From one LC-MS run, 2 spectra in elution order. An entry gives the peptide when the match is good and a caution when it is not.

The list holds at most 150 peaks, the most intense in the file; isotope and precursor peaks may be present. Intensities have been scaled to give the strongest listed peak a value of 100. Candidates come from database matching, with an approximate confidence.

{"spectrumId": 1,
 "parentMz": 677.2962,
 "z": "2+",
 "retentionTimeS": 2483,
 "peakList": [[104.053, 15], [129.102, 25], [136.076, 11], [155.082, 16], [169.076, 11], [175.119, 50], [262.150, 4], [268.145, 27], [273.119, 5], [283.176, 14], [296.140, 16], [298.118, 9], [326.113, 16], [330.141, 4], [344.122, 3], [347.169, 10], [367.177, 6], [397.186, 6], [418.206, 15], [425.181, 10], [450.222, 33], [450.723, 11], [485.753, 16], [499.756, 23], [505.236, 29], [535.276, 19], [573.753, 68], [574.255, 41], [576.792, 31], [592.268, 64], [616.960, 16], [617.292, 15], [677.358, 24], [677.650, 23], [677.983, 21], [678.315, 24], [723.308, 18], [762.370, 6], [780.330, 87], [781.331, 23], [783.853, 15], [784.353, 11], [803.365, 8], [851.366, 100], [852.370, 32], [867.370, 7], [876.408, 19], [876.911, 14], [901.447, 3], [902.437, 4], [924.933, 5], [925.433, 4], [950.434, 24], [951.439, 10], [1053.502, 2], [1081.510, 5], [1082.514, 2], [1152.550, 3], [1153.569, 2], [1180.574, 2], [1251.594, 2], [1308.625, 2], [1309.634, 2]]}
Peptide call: unknown

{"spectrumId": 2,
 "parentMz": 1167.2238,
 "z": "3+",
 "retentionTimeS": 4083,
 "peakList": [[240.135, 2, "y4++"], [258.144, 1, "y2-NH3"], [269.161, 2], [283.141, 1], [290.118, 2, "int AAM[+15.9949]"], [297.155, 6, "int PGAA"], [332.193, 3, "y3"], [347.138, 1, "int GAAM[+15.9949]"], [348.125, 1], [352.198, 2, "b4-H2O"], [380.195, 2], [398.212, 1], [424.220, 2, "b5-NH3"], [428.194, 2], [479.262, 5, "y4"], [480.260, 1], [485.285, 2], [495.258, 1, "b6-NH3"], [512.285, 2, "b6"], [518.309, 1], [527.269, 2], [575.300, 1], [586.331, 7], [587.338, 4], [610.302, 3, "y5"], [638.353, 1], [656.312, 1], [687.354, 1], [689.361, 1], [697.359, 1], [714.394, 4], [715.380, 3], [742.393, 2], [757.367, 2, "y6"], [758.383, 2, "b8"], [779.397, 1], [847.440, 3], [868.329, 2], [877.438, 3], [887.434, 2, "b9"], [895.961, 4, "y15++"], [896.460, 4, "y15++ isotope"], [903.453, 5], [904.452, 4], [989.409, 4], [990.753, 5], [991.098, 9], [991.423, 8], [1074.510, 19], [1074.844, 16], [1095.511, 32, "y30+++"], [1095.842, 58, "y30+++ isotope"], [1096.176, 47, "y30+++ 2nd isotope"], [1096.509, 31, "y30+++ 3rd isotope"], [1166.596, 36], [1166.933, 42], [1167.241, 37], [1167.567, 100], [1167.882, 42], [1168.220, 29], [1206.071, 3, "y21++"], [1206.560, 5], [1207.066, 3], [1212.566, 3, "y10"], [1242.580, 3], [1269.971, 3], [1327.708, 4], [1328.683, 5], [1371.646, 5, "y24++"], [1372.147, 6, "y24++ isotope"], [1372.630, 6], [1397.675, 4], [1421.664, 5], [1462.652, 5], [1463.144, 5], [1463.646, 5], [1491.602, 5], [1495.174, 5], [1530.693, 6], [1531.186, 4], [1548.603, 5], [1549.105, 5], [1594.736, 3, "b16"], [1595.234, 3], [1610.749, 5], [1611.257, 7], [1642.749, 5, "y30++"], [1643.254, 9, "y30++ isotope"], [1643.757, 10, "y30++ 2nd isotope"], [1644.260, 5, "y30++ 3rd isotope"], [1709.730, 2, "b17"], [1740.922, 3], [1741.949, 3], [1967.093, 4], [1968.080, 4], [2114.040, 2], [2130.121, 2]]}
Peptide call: SKPGAAM[+15.9949]VEMADGYAVDRAITHLNNNFMFGQK
ID confidence: 90%
Formula: C151H235N43O47S3; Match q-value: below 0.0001; Protein: Heterogeneous nuclear ribonucleoprotein L (Hnrnpl, Q8R081); Order not shown by the fragments: S1-K2, P3-A6, M7-V8, M10-A11, D12-V16, R18-H22, L23-N26, G30-K32

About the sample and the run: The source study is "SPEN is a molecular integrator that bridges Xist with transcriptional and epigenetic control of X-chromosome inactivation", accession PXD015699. The sample was taken from Mus musculus. The study asks how the Xist-binding protein SPEN mediates gene silencing during X-chromosome loss of activity in mouse embryos and embryonic stem cells. Proteomics after GFP-trap pull-down from nuclear extracts was used to identify protein partners of SPEN's SPOC domain. Nuclear extracts from 50 million cells, sonication and Benzonase digestion, overnight GFP-trap magnetic agarose immunoprecipitation, five washes. Sample conditions: material: nuclear extract; extract: GFP-trap immunoprecipitate. The proteins had been digested by trypsin. Instrument and fragmentation method: Q Exactive HF-X, HCD.